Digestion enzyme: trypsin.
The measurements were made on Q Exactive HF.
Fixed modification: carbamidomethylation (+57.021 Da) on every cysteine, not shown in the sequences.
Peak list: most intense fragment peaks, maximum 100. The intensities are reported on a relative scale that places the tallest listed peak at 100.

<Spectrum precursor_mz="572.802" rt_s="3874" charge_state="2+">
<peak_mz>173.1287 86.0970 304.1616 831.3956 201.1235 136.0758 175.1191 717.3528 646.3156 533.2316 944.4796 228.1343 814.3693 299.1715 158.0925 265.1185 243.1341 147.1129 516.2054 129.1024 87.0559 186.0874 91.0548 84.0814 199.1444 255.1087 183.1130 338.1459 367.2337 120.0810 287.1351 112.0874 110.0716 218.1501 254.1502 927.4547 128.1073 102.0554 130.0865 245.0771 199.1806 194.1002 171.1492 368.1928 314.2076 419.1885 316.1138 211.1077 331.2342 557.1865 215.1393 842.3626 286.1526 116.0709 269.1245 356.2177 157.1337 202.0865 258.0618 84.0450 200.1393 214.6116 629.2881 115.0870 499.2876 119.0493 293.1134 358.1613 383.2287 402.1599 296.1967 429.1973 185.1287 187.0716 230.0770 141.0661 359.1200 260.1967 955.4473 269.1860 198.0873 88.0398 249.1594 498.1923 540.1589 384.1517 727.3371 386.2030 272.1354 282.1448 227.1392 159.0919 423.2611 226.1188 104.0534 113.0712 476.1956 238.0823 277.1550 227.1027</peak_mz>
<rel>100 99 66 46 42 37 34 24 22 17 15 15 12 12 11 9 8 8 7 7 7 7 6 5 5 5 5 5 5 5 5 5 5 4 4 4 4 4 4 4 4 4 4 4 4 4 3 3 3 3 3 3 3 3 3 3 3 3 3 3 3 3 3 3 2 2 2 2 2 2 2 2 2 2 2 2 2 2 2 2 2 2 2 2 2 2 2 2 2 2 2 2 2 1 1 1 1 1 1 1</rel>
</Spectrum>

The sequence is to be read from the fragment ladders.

The precursor at m/z 572.802 with charge 2+ has a neutral mass of 1143.589 Da.

Start at 19.018 (water plus a proton) and follow the y series from the C-terminus:
y1 175.1191: +156.1013 = R
y2 304.1616: +129.0425 = E
y3 419.1885: +115.0269 = D
y4 533.2316: +114.0431 = N
y5 646.3156: +113.0840 = L/I
y6 717.3528: +71.0372 = A
y7 831.3956: +114.0428 = N
y8 944.4796: +113.0840 = L/I
MH+ minus the last y ion: 200.12 = a gap that may be L/I + S, or T + V (this step gives no order)

We read the b series from the N-terminus, starting from a proton (1.007):
b2 201.1235: +200.1162 = a gap that may be L/I + S, or T + V (this step gives no order)
b3 314.2076: +113.0841 = L/I
b5 499.2876: +185.0800 = a gap that may be A + N, or G + Q (this step gives no order)

So far the sequence reads [200.1162 Da]LNALNDER, with masses in place of the unread parts. Any L could be I.

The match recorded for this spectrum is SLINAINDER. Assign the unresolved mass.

SL weighs 200.116, for the gap of 200.1162.
Its calculated mass is 1143.588 Da, and the precursor gives 1143.589.

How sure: 0.99
Labelled peaks: 84.0450: imm E-18, 86.0970: imm L/I, 87.0559: imm N, 88.0398: imm D, 102.0554: imm E, 112.0874: imm R-17, 157.1337: int(AI-28), 158.0925: y1-17, 173.1287: a2, 175.1191: y1, 183.1130: b2-18, 185.1287: int(AI), 186.0874: int(NA), 200.1393: int(IN-28), 201.1235: b2, 228.1343: int(IN), 230.0770: int(ND), 245.0771: int(DE), 286.1526: y2-18, 287.1351: y2-17, 296.1967: b3-18, 299.1715: int(INA), 304.1616: y2, 314.2076: b3, 359.1200: int(NDE), 402.1599: y3-17, 419.1885: y3, 499.2876: b5, 516.2054: y4-17, 533.2316: y4, 629.2881: y5-17, 646.3156: y5, 717.3528: y6, 814.3693: y7-17, 831.3956: y7, 927.4547: y8-17, 944.4796: y8